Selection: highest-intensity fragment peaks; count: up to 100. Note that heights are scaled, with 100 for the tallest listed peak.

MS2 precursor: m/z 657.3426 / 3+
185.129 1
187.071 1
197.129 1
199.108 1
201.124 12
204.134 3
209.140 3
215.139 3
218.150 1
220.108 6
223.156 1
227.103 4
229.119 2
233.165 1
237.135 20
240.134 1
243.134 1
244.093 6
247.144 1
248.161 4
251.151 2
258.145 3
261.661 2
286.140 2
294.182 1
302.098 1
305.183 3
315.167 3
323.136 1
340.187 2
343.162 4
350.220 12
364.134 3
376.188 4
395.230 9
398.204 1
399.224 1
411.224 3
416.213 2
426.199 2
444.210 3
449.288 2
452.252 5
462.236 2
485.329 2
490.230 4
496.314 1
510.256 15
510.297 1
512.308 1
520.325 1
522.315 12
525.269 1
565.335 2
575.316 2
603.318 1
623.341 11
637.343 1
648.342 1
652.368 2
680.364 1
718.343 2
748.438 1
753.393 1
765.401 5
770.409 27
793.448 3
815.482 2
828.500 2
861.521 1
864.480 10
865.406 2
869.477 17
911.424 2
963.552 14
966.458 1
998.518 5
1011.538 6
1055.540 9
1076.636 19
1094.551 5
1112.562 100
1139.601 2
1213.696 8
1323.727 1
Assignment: SGYPEIALQFVQDPHIR
Certainty: 0.90
Precursor mass error: +0.1 ppm
Share of listed intensity explained: 7%
Bonds covered: 7 of 16
From protein: Coatomer subunit alpha (COP1, P53622)
Protein positions: 636-652
Species: Saccharomyces cerevisiae
Measured neutral mass: 1969.006 Da
Stretches of unproven order: S1-I6, F10-V11, P14-R17
Peak labels: 522.315 y4; 1011.538 y8; 765.401 y6; 1139.601 y9; 261.661 y4^2; 718.343 b7; 1323.727 y11; 637.343 y5

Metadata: The sample analysed here came from Saccharomyces cerevisiae. Sample details: material: affinity pull-down eluate. The protein sample was treated with trypsin for digestion. Instrument used: Orbitrap Fusion Lumos. Fragment peaks have been charge-reduced to 1+ wherever their charge could be determined.